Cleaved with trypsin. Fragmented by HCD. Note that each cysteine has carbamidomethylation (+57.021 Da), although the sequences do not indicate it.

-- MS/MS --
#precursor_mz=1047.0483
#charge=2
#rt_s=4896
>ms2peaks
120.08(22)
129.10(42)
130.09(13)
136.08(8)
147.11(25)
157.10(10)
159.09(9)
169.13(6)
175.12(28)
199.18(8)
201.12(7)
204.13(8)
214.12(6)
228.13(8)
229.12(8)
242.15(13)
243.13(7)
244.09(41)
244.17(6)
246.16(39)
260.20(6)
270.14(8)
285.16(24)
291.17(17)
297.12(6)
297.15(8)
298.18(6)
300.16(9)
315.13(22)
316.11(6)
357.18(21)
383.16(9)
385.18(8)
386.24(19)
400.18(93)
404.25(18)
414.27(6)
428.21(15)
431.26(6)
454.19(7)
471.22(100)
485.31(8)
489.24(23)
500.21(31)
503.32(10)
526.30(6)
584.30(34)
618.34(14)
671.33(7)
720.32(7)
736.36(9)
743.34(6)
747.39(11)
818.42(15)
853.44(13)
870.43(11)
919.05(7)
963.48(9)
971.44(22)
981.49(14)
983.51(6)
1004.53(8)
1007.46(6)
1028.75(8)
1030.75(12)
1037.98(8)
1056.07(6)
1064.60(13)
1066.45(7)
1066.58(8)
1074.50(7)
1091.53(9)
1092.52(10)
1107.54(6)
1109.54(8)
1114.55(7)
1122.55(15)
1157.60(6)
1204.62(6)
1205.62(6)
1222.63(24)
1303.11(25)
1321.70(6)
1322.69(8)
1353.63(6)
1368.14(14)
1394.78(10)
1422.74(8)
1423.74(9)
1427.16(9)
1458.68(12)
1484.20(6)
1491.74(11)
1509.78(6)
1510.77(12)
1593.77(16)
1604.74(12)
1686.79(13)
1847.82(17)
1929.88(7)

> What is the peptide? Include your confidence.
[+43.0058]-IQDALSTVLQYAEDVLSGK
Certainty: almost certain

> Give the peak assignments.
y(1) (147.11); y(2) (204.13); y(3) (291.17); y(4) (404.25); y(5) (503.32); y(6) (618.34); y(7) (747.39); y(8) (818.42); y(9) (981.49); y(10) (1109.54); y(11) (1222.63); y(12) (1321.70); y(13) (1422.74); y(14) (1509.78); b(1) (157.10); b(2) (285.16); b(3) (400.18); b(4) (471.22); b(5) (584.30); b(6) (671.33); y(1)-NH3 (130.09); y(4)-H2O (386.24); y(5)-H2O (485.31); y(9)-H2O (963.48); y(10)-H2O (1091.53); y(10)-NH3 (1092.52); y(11)-H2O (1204.62); b(3)-NH3 (383.16); b(4)-NH3 (454.19); b(8)-H2O (853.44); a(1) (129.10); LS internal (201.12); LQ internal (242.15); QD internal (244.09); DAL internal (300.16); QDA internal (315.13); AED internal (316.11); QDAL internal (428.21); immonium Y (136.08); y(11)-H2O 13C (1205.62); y(12) 13C (1322.69); y(13) 13C (1423.74)

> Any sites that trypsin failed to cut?
None present.

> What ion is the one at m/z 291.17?
m/z: 291.17 | Ion: y(3) | Description: the last 3 residues (SGK), charge 1+

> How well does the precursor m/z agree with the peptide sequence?
With a calculated m/z of 1047.0417, the error comes to +6.3 ppm.